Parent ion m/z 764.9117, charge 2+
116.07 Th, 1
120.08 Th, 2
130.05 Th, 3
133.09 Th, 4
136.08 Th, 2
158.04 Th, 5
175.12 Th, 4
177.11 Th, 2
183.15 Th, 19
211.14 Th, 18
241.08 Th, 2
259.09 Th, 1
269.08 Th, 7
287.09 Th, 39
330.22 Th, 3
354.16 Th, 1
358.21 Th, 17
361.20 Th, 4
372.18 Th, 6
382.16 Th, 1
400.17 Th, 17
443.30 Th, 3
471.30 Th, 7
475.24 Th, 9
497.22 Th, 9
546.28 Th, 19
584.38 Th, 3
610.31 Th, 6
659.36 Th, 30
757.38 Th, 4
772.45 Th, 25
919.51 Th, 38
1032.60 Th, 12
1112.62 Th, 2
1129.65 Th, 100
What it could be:
1. [Formyl]-EELPLFILANWR, probability 90%
Modified residues: formylation on the N-terminus; Chemical formula: C73H109N17O19; Calculated monoisotopic mass: 1527.8086 Da; Mass error: +0.2 ppm; Matched intensity: 96%; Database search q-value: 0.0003; Neutral mass: 1527.809 Da
Peak annotations:
116.07 Th, 1 = none
120.08 Th, 2 = immonium F
130.05 Th, 3 = a1
133.09 Th, 4 = none
136.08 Th, 2 = none
158.04 Th, 5 = b1
175.12 Th, 4 = y1
177.11 Th, 2 = none
183.15 Th, 19 = int LP-CO
211.14 Th, 18 = int LP
241.08 Th, 2 = none
259.09 Th, 1 = a2
269.08 Th, 7 = b2-H2O
287.09 Th, 39 = b2
330.22 Th, 3 = none
354.16 Th, 1 = none
358.21 Th, 17 = int PLF
361.20 Th, 4 = y2
372.18 Th, 6 = a3
382.16 Th, 1 = b3-H2O
400.17 Th, 17 = b3
443.30 Th, 3 = none
471.30 Th, 7 = int LPLF
475.24 Th, 9 = y3
497.22 Th, 9 = b4
546.28 Th, 19 = y4
584.38 Th, 3 = int PLFIL
610.31 Th, 6 = b5
659.36 Th, 30 = y5
757.38 Th, 4 = b6
772.45 Th, 25 = y6
919.51 Th, 38 = y7
1032.60 Th, 12 = y8
1112.62 Th, 2 = y9-NH3
1129.65 Th, 100 = y9

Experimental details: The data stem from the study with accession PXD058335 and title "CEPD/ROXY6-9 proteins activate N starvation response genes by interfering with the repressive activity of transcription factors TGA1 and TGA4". Sample source (organism): Arabidopsis thaliana. Roots labeled with 150 µM biotin for 1 h; streptavidin bead enrichment of biotinylated proteins, SDS-PAGE in-gel trypsin digest, C18 StageTip cleanup; nanoLC-MS/MS on Q Exactive HF, DDA top10 HCD. Conditions of this sample: strain: Col-0; material: root; treatment: biotin 150 µM, 1 h; extract: streptavidin pull-down of biotinylated proteins. Enzyme: trypsin. Run on Q Exactive HF. Processing: isotope clusters collapsed and converted to charge 1; other peaks left as measured.